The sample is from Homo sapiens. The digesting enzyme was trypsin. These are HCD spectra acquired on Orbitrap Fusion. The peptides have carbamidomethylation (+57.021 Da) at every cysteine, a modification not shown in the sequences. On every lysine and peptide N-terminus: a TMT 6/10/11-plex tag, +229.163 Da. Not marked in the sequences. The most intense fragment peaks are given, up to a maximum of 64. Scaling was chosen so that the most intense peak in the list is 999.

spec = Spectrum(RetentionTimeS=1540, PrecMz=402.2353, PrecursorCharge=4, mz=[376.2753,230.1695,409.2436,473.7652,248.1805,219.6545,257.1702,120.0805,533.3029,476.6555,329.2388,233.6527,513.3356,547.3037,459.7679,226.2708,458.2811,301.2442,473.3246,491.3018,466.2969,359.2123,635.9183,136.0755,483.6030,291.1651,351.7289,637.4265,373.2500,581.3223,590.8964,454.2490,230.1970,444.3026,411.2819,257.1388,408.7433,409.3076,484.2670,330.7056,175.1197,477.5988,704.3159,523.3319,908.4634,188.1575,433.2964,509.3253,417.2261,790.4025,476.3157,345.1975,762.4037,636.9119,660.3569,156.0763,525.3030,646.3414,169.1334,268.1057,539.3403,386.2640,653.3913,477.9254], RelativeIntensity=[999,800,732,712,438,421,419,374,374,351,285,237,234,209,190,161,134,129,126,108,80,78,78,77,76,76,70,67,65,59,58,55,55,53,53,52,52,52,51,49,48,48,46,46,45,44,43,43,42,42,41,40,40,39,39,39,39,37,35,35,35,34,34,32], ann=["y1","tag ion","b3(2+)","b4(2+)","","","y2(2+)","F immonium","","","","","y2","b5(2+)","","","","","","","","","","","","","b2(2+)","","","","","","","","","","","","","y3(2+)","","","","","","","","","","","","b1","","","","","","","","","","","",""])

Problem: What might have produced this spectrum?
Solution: DKN(+0.98)EFHK
Probability: 99%

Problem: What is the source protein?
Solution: Ribosome biogenesis protein WDR12 (WDR12, Q9GZL7), residues 43 to 49.

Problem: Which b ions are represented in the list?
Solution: b1, b2, b3, b4 and b5.

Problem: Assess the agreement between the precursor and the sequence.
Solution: Error in ppm: -0.6 (calculated m/z 402.2355).

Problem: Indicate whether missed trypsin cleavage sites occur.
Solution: 1 in total, after K2.